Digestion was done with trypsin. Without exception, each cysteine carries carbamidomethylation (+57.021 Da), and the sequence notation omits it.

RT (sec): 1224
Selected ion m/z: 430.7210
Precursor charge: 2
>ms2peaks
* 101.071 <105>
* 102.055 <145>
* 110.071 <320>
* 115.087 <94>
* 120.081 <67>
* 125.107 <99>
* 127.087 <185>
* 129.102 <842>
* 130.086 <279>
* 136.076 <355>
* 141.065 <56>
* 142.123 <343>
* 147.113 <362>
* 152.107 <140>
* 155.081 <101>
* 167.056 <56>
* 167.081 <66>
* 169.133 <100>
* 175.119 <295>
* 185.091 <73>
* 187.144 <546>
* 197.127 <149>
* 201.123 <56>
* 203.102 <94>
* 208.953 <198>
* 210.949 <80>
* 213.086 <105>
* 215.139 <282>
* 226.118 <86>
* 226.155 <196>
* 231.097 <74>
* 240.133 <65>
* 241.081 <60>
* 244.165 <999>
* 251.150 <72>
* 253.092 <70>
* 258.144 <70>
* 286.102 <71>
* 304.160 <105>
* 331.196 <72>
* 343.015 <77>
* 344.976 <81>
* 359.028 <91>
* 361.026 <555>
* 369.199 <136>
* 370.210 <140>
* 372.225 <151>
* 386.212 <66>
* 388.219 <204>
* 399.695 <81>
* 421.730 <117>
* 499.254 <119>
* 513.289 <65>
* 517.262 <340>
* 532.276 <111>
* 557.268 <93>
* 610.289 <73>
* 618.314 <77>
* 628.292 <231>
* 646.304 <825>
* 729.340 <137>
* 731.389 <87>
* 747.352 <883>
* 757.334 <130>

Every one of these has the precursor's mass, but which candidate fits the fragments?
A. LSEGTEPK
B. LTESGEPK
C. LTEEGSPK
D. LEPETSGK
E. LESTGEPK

Choice C (LTEEGSPK). Matched ions (b and y): 4 for A, 6 for B, 8 for C, 3 for D and 4 for E.

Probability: 99%
Marked peaks:
147.113: y1
244.165: y2
331.196: y3
388.219: y4
517.262: y5
646.304: y6
747.352: y7
215.139: b2
129.102: y1-H2O
130.086: y1-NH3
226.155: y2-H2O
370.210: y4-H2O
499.254: y5-H2O
628.292: y6-H2O
729.340: y7-H2O
197.127: b2-H2O
187.144: a2
167.081: SP-H2O internal
185.091: SP internal
203.102: TE-CO internal
213.086: TE-H2O internal
231.097: TE internal
102.055: imm(E)